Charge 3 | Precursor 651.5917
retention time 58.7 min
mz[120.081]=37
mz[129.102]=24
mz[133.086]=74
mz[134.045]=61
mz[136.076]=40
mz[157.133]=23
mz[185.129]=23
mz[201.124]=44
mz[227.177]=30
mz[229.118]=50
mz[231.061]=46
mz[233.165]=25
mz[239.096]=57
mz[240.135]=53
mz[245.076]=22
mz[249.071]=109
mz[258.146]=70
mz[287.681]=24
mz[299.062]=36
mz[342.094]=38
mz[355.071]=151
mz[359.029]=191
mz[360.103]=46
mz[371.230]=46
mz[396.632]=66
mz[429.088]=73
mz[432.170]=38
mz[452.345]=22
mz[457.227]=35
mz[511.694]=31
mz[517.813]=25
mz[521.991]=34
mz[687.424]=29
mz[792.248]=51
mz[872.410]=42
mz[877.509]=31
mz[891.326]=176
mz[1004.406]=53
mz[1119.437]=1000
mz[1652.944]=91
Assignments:
y1 134.045
y2 249.071
b7 792.248
b7++ 396.632
b8 891.326
b9 1004.406
b10 1119.437
y2-H2O 231.061
int. ID-CO 201.124
int. ID 229.118
int. ED 245.076
int. EDD-H2O 342.094
int. EDD 360.103
ID: HDGHDDDVIDIEDDLDD
Probability: 90%
Not ruled out: -
Modified residues: none | Molecular formula: C78H113N21O38 | Theoretical neutral mass: 1951.7555 Da | Neutral mass: 1951.753 Da | Order not shown by the fragments: H1-D7, I11-L15

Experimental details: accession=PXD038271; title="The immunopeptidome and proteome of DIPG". Sample from Homo sapiens. Sample details: strain: SU-DIPG35; material: cultured cells; health: diffuse intrinsic pontine glioma; medium: tumor stem medium; extract: HLA-A2 peptide pull-down (BB7.2); method: Q Exactive Plus, nanoLC-MS/MS DDA. The workflow contained no protease digestion step.